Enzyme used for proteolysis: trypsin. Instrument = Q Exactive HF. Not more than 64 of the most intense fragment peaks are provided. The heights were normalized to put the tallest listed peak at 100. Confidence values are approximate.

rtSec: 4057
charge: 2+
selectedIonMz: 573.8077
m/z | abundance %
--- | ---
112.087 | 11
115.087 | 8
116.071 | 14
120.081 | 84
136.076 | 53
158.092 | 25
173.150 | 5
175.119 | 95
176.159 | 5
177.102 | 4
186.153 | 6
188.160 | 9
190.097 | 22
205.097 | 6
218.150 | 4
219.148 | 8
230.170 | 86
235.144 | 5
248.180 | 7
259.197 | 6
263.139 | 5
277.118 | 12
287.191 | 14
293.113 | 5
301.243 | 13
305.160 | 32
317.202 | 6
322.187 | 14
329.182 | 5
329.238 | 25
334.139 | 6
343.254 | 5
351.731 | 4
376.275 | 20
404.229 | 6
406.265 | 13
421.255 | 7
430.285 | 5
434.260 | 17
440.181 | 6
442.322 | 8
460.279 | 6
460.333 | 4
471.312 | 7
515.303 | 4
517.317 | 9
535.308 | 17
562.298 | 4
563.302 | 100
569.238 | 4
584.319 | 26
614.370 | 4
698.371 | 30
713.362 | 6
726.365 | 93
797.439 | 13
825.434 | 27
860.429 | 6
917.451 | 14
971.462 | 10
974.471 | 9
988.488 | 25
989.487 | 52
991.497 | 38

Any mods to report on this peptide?
Yes, the following: a TMT 6/10/11-plex tag on the N-terminus.

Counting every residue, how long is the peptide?
It has 7 residues.

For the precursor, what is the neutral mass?
1145.601 Da [(m/z − 1.00728) × 2].

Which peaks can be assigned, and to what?
175.119 [y1], 322.187 [y2], 421.255 [y3], 584.319 [y4], 713.362 [y5], 860.429 [y6], 287.191 [b1], 434.260 [b2], 563.302 [b3], 726.365 [b4], 825.434 [b5], 158.092 [y1-17], 305.160 [y2-17], 404.229 [y3-17], 259.197 [a1], 406.265 [a2], 535.308 [a3], 698.371 [a4], 797.439 [a5], 235.144 [internal YV-28], 263.139 [internal YV], 277.118 [internal FE], 293.113 [internal EY], 440.181 [internal FEY], 112.087 [imm(R-17)], 120.081 [imm(F)], 136.076 [imm(Y)], 230.170 [intact tag]

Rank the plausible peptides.
[+229.1629]-GFEYVFR
Reliability: 99%

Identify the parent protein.
Titin (TTN, A0A5F5PKC5), residues 18561 to 18567.

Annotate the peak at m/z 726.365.
m/z 726.365, ion b4, the first 4 residues (GFEY), charge 1+.